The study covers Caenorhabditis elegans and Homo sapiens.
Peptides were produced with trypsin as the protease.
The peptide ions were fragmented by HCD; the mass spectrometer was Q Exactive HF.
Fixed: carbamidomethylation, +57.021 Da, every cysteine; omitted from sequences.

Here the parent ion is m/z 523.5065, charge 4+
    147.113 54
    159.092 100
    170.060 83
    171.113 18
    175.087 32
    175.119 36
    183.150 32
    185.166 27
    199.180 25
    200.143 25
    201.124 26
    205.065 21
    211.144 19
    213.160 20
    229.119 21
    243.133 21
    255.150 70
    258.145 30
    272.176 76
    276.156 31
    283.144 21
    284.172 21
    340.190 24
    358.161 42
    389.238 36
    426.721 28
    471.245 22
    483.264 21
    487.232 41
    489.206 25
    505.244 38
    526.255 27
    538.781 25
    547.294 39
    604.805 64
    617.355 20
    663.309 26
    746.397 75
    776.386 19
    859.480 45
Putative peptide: EEPLEADVDQLTQYRER
Estimated probability: 0.90
Precursor mass error: +2.5 ppm
Explained intensity: 15%
Bond coverage: 5 of 16
Organism: Caenorhabditis elegans
Observed mass: 2089.997 Da
Order not fixed by the main ion series: E1-V8, T12-E16
Ion assignments: 175.12 y1; 426.72 y6²⁺; 483.26 y7²⁺; 538.78 y8-NH3²⁺; 547.29 y8²⁺; 604.81 y9²⁺